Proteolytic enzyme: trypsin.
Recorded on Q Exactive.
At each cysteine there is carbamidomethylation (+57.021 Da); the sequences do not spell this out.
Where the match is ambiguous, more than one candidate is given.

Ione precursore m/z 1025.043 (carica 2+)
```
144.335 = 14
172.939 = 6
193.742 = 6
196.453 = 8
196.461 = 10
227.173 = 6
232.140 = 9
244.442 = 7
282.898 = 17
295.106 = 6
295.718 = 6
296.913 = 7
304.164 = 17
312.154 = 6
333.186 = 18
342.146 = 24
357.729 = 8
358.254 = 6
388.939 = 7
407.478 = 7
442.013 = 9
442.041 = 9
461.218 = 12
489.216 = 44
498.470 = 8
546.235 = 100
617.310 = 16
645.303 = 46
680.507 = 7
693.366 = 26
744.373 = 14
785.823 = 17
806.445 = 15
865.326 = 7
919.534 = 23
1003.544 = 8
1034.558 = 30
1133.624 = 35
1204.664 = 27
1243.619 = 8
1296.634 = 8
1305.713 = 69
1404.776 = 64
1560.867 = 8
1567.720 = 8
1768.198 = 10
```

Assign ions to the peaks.
y2 +GR: 232.140
y3 +T: 333.186
y6 +NFV: 693.366
y7 +L: 806.445
y8 +L: 919.534
y9 +D: 1034.558
y10 +V: 1133.624
y11 +A: 1204.664
y12 +T: 1305.713
y13 +V: 1404.776
y15 +GV: 1560.867
b3 +[Gln->pyro-Glu]-QMV: 342.146
b4 +F: 489.216
b5 +G: 546.235
b6 +V: 645.303
b7 +V: 744.373
a4: 461.218
a6: 617.310
LL internal: 227.173
VFG internal: 304.164

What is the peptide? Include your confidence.
* [Gln->pyro-Glu]-QMVFGVVTAVDLLNFVTGR | confident, 99%

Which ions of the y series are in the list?
y2, y3, y6, y7, y8, y9, y10, y11, y12, y13 and y15.

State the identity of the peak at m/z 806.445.
m/z 806.445 is due to y7, that is, the last 7 residues (LNFVTGR), charge 1+.

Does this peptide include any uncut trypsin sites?
It has none.